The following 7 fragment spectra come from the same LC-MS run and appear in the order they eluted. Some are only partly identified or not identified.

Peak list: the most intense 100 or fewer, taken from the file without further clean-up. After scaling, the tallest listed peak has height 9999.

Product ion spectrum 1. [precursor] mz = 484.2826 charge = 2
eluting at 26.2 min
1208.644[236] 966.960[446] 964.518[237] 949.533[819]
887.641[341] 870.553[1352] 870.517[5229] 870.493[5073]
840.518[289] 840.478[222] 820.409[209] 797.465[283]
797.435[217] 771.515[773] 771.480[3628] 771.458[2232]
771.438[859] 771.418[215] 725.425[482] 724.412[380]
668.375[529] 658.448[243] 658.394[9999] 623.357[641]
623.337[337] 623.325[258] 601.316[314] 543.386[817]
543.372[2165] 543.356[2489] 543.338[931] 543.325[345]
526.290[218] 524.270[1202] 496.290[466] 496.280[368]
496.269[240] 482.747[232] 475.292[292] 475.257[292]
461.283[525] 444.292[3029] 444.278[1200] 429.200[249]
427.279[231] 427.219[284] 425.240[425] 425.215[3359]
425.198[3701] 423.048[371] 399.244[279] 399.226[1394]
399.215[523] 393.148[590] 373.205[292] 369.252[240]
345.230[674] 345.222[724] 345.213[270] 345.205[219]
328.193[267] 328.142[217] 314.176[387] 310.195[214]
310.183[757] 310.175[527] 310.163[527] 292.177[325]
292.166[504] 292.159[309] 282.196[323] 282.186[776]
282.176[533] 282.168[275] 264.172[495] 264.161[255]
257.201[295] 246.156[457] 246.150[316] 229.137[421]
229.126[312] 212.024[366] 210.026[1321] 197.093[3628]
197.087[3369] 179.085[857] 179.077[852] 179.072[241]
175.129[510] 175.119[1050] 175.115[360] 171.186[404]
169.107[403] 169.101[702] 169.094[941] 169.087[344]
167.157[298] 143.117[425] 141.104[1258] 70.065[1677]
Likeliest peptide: unknown

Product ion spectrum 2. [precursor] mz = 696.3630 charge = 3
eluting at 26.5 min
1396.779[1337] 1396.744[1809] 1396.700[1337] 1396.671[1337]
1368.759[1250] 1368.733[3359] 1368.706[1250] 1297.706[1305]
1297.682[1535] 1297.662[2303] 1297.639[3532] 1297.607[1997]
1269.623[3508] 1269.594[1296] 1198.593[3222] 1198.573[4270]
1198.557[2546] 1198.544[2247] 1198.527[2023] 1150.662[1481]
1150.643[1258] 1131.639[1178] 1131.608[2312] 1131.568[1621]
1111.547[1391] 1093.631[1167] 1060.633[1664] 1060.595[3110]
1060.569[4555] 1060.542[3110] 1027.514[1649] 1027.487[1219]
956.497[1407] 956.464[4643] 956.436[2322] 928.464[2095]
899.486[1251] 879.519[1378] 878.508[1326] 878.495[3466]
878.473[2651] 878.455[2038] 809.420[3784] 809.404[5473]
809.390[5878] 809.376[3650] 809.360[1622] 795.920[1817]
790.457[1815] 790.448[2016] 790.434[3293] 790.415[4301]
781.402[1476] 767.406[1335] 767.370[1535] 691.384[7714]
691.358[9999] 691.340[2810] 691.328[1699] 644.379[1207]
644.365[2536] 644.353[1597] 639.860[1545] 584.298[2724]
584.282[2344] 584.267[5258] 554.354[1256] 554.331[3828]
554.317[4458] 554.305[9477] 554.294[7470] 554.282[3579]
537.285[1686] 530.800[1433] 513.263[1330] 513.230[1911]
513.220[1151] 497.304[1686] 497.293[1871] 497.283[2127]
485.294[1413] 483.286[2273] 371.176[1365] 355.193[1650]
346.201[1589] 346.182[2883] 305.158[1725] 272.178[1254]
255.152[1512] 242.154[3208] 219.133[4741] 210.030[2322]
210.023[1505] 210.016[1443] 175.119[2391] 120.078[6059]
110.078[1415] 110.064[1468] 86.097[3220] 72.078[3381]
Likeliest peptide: (-17.03)-QGSTRAPQFAGGGVVHGPQPR
Match confidence: highly likely
Chemical formula: C90H139N31O27 | Monoisotopic mass: 2086.0457 Da | Precursor mass error: +10.3 ppm | Backbone bonds with an ion: 10 of 20 | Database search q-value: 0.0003 | Organism: Streptomyces globisporus | Residues whose order the peaks leave open: Q1-A6, P7-Q8, P18-P20
Annotation: 175.119 is y1, 497.283 is y4, 554.305 is y5, 691.358 is y6, 346.182 is y6(2+), 790.434 is y7, 1060.569 is y11, 1131.608 is y12, 584.282 is b6, 809.390 is b8, 956.464 is b9, 1027.487 is b10, 1198.557 is b13, 1297.639 is b14, 1396.700 is b15, 767.370 is b16(2+), 537.285 is y5-17, 928.464 is a9, 1368.706 is a15, 72.078 is imm. V, 120.078 is imm. F

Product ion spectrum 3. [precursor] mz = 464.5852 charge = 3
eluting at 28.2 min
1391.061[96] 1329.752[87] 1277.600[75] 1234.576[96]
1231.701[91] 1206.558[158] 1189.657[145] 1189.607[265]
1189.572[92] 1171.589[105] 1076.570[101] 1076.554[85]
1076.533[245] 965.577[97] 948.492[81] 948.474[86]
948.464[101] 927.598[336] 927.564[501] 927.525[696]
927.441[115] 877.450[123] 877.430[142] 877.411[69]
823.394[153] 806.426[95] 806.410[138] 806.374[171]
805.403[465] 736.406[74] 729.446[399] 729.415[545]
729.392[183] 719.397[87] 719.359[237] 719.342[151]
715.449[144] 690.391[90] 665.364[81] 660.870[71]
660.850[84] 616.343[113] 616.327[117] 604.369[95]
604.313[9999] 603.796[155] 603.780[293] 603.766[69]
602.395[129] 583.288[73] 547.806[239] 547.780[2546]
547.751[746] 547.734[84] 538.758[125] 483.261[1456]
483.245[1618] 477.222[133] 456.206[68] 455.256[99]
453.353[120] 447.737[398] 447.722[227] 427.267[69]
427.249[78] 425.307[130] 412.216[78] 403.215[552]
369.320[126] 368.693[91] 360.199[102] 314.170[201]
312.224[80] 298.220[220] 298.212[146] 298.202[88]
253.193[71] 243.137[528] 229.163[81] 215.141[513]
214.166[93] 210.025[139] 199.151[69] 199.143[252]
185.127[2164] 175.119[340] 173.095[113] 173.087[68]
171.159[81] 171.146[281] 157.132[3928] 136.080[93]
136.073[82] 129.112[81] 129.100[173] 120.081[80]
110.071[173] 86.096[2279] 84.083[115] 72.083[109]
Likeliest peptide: AILEAASGYRGQR
Match confidence: almost certain
Chemical formula: C59H98N20O19 | Monoisotopic mass: 1390.7317 Da | Precursor mass error: +1.5 ppm | Backbone bonds with an ion: 9 of 12 | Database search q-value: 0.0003 | Organism: Streptomyces globisporus | Residues whose order the peaks leave open: G8-R10, G11-Q12
Annotation: 175.119 is y1, 360.199 is y3, 368.693 is y6(2+), 412.216 is y7(2+), 447.737 is y8(2+), 483.245 is y9(2+), 547.780 is y10(2+), 604.313 is y11(2+), 660.850 is y12(2+), 185.127 is b2, 298.212 is b3, 427.249 is b4, 719.359 is y6-17, 805.403 is y7-18, 877.430 is y8-17, 948.464 is y9-17, 1076.533 is y10-18, 538.758 is y10-18(2+), 1189.607 is y11-18, 157.132 is a2, 314.170 is internal-LEA, 86.096 is imm. L/I, 129.112 is imm. R, 136.073 is imm. Y, 806.410 is y7-18+i

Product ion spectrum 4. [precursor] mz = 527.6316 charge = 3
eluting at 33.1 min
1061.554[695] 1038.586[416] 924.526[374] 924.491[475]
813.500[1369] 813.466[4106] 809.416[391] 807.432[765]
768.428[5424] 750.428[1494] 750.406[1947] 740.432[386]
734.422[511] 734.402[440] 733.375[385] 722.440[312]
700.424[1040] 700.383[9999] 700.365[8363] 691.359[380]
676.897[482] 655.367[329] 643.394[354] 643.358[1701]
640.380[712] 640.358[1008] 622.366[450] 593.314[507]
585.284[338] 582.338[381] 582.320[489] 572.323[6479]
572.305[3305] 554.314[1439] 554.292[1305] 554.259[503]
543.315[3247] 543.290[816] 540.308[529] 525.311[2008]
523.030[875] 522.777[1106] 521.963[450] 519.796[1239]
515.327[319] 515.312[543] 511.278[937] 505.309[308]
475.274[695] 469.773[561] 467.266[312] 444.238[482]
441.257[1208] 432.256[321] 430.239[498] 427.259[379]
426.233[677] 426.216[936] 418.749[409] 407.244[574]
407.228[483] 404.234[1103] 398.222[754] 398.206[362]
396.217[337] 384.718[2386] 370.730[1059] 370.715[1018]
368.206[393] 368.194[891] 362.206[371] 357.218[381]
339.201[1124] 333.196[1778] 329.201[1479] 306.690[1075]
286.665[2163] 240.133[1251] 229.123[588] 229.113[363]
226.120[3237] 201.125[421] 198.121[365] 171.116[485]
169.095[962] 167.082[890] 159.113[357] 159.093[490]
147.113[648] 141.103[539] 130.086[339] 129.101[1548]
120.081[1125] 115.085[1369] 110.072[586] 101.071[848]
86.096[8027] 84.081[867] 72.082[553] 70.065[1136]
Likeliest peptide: no peptide assigned

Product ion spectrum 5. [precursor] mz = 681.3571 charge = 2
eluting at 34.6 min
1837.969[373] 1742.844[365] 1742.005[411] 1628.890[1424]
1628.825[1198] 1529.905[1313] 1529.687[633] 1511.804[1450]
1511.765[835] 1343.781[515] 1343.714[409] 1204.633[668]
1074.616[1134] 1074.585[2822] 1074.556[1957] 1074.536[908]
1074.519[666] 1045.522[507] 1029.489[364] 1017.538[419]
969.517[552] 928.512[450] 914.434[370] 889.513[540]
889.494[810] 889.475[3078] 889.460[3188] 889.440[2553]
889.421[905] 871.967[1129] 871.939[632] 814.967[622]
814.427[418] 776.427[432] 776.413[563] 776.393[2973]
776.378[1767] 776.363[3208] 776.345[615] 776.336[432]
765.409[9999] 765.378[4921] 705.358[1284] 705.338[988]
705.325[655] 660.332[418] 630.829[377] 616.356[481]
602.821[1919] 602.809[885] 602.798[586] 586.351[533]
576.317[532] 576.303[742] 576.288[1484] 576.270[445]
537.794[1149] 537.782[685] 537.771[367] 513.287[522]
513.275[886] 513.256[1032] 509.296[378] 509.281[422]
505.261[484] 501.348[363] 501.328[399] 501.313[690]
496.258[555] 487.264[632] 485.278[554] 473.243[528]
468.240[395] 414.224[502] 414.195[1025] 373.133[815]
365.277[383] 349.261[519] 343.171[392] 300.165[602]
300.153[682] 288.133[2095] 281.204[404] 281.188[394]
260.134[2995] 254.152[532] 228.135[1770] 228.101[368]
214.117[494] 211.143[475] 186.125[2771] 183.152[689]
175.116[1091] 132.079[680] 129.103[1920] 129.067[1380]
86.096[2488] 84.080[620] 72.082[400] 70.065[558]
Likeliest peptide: TWGKLAEAGMAAR
Match confidence: almost certain
Chemical formula: C59H96N18O17S | Monoisotopic mass: 1360.6922 Da | Precursor mass error: +5.5 ppm | Backbone bonds with an ion: 10 of 12 | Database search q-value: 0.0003 | Residues whose order the peaks leave open: G9-M10
Annotation: 175.116 is y1, 505.261 is y5, 576.288 is y6, 705.338 is y7, 776.378 is y8, 889.460 is y9, 1017.538 is y10, 509.281 is y10(2+), 1074.585 is y11, 537.794 is y11(2+), 630.829 is y12(2+), 288.133 is b2, 473.243 is b4, 1045.522 is b10, 300.165 is y3-17, 84.080 is imm. K-17, 86.096 is imm. L/I

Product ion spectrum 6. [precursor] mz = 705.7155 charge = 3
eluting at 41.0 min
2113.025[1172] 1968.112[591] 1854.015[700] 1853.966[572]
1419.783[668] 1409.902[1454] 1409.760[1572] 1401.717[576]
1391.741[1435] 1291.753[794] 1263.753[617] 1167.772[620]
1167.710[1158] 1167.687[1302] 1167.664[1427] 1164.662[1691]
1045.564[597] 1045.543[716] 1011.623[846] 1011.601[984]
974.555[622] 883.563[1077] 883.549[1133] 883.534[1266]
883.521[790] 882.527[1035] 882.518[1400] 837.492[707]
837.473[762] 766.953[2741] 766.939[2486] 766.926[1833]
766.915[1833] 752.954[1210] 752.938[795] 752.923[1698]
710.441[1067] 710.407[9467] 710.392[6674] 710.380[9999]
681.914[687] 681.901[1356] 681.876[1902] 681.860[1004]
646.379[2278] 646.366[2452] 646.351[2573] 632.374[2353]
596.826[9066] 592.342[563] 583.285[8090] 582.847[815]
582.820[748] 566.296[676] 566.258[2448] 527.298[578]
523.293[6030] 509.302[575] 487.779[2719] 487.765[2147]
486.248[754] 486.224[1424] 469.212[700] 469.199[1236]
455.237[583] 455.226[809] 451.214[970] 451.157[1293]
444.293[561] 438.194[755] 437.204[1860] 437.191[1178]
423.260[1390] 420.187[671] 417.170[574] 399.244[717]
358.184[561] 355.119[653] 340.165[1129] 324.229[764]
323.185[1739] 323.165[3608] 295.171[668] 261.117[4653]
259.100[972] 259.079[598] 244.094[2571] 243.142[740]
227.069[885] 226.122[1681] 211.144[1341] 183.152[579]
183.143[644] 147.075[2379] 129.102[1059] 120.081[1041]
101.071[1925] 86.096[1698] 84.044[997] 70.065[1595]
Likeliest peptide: no peptide assigned

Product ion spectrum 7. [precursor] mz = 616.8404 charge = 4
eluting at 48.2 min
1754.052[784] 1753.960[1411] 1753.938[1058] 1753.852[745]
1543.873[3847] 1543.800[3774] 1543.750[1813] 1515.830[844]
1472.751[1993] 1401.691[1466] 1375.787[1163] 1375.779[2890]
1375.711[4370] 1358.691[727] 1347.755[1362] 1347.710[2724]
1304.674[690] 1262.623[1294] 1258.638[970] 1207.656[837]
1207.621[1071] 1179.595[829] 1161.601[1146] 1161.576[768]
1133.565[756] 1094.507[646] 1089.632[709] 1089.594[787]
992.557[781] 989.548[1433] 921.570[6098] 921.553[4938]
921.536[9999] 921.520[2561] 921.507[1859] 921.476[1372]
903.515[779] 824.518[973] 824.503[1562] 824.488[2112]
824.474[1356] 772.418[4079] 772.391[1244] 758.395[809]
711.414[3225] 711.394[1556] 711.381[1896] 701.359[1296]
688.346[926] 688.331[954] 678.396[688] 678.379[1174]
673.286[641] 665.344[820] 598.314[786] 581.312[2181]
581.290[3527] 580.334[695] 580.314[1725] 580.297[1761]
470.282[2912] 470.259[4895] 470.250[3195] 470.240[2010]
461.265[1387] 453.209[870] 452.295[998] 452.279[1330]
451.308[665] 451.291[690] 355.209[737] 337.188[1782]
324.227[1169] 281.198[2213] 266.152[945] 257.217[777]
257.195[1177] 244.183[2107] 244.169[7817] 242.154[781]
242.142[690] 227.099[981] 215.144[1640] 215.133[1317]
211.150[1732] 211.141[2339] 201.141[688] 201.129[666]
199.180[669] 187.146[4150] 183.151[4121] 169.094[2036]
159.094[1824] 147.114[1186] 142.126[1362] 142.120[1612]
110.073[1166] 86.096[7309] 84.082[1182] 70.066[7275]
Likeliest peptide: LTGDWQAHKGLPAPAPLLQPEPK
Match confidence: almost certain
Chemical formula: C114H178N30O31 | Monoisotopic mass: 2463.3274 Da | Precursor mass error: +2.1 ppm | Backbone bonds with an ion: 11 of 22 | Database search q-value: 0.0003 | Organism: Streptomyces globisporus | Residues whose order the peaks leave open: L1-L11, P20-E21
Annotation: 147.114 is y1, 244.169 is y2, 470.259 is y4, 598.314 is y5, 711.394 is y6, 824.488 is y7, 921.536 is y8, 461.265 is y8(2+), 992.557 is y9, 1089.632 is y10, 1207.621 is b11, 1304.674 is b12, 1375.711 is b13, 688.346 is b13(2+), 1472.751 is b14, 1543.800 is b15, 772.391 is b15(2+), 1753.938 is b17, 580.314 is y5-18, 581.290 is y5-17, 903.515 is y8-18, 1358.691 is b13-17, 989.548 is b19-17(2+), 187.146 is a2, 1347.710 is a13, 266.152 is internal-PAP, 324.227 is internal-PLL, 337.188 is internal-PAPA, 678.379 is internal-PLLQPE, 70.066 is imm. P, 84.082 is imm. K-17, 86.096 is imm. L/I, 110.073 is imm. H, 159.094 is imm. W

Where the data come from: Sample: Streptomyces globisporus. The enzyme used for digestion was trypsin. The instrument in this experiment was TripleTOF 5600.